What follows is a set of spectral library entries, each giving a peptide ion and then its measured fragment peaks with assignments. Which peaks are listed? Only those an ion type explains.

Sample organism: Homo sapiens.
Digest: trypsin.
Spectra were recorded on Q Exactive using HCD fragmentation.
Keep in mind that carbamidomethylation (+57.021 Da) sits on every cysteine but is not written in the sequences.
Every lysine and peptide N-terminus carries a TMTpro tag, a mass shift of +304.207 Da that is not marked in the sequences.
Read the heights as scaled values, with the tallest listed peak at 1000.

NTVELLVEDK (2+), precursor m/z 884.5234
305.213, 523 = cleaved tag; 419.256, 280 = b1; 451.319, 1000 = y1;
520.303, 253 = b2; 566.346, 271 = y2; 695.389, 363 = y3;
748.415, 428 = b4; 861.496, 465 = b5; 974.581, 391 = b6
Confidence: confident, 99%

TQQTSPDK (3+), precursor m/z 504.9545
101.071, 697 = Q immonium; 157.097, 69 = int SP-CO; 167.081, 78 = int SP-H2O;
185.092, 163 = int SP; 212.102, 201 = int QT-H2O; 213.086, 206 = int PD;
230.113, 99 = int QT; 305.213, 184 = cleaved tag; 332.202, 71 = y3++;
406.261, 466 = b1; 451.318, 567 = y1; 516.309, 64 = b2-H2O;
534.319, 573 = b2; 566.345, 348 = y2; 634.384, 46 = a3;
662.376, 272 = b3; 663.398, 1000 = y3; 745.415, 87 = b4-H2O;
750.429, 124 = y4; 763.424, 92 = b4; 832.448, 55 = b5-H2O;
850.455, 148 = b5
Confidence: confident, 99%